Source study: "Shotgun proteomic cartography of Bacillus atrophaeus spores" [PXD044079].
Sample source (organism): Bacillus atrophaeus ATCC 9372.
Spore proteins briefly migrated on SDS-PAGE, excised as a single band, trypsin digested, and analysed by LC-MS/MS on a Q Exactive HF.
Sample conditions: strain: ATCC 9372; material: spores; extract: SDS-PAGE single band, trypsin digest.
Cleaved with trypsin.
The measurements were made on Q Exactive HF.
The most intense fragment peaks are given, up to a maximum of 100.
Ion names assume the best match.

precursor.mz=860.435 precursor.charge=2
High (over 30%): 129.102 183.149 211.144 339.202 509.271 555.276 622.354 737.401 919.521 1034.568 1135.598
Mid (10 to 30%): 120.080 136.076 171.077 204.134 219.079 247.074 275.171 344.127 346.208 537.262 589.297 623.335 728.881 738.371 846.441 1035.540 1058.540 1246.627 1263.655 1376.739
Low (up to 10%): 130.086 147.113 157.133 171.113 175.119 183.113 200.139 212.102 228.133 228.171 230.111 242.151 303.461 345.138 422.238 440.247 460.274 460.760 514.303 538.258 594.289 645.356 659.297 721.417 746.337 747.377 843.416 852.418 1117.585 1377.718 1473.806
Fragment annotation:
- 147.113: y1
- 204.134: y2
- 275.171: y3
- 346.208: y4
- 509.271: y5
- 622.354: y6
- 721.417: y7
- 919.521: y9
- 1135.598: y11
- 1263.655: y12
- 1376.739: y13
- 737.401: y14²⁺
- 247.074: b2
- 344.127: b3
- 129.102: y1-H2O
- 130.086: y1-NH3
- 1117.585: y11-H2O
- 1246.627: y12-NH3
- 728.881: y14-NH3²⁺
- 219.079: a2
- 183.149: int PL-CO
- 211.144: int PL
- 212.102: int QT-H2O
- 230.111: int QT
- 242.151: int LQ
- 339.202: int PLQ
- 345.138: int QTD
- 440.247: int PLQT
- 555.276: int PLQTD
- 645.356: int PTVLYA
- 136.076: Imm-Y
Shortlist:
  DMPLQTDPTVLYAAGK, 99%
PTMs: none
Molecular formula: C76H122N18O25S
Calculated mass: 1718.8549 Da
Share of listed intensity explained: 73%
Backbone bonds with an ion: 12 of 15
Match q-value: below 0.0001
Protein match: Endolytic murein transglycosylase (mltG, A0ABM5LZ57)
Taxon: Bacillus atrophaeus
Order not shown by the fragments: D1-M2, T6-D7, P8-T9